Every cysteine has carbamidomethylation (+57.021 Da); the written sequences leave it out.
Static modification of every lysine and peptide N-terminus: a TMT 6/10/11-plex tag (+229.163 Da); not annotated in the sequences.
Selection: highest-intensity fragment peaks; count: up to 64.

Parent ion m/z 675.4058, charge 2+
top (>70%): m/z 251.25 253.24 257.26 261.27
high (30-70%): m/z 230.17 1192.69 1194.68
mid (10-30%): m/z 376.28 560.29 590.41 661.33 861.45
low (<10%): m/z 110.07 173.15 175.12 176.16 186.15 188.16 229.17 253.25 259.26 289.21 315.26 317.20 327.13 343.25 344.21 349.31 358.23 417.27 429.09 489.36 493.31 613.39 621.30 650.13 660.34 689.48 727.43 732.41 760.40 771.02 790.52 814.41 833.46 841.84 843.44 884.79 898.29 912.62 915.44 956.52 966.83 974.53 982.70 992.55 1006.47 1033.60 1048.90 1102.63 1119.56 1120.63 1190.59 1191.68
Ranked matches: {"SGADTVTLK": "99%"}
Chemical formula: C53[13C]8H106N12[15N]2O19; Precursor error: +0.2 ppm; Explained intensity: 25%; Bond coverage: 6 of 8; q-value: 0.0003; Residues whose order the peaks leave open: G2-D4
Identified fragments:
- y1 +K, 376.28
- y2 +L, 489.36
- y3 +T, 590.41
- y4 +V, 689.48
- y5 +T, 790.52
- y8 +GAD, 1033.60
- b1 +S, 317.20
- b4 +GAD, 560.29
- b5 +T, 661.33
- b6 +V, 760.40
- b7 +T, 861.45
- b8 +L, 974.53
- b7-H2O, 843.44
- b8-H2O, 956.52
- a1, 289.21
- a3, 417.27
- a6, 732.41
- a7, 833.46
- intact tag, 230.17

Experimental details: The sample material stems from Mytilus galloprovincialis. Proteins were subjected to digestion with trypsin. Data were collected on LTQ Orbitrap Elite.